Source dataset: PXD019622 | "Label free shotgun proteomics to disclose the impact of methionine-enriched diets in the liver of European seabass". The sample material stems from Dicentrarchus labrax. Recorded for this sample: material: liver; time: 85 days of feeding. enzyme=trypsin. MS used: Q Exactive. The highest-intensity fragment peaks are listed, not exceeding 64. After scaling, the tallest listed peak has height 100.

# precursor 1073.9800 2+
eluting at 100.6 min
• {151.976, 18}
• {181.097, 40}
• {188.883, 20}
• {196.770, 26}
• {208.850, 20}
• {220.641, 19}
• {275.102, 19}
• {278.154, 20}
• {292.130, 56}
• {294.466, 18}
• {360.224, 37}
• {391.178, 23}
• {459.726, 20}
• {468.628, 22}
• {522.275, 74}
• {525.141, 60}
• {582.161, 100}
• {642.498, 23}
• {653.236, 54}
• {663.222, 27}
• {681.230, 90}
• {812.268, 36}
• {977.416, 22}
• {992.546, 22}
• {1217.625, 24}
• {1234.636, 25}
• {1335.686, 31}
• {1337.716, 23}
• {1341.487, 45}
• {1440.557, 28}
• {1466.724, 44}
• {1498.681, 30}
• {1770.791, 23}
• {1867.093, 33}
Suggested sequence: C(+39.99)EHDGVMTGANGEVSFINVK
P(correct): 0.35
Explained peaks:
360.224 y3
525.141 b4
582.161 b5
653.236 a6
663.222 b6-H2O
681.230 b6
812.268 b7
992.546 y9
1217.625 y12-NH3
1234.636 y12
1335.686 y13
1341.487 b13
1440.557 b14
1466.724 y14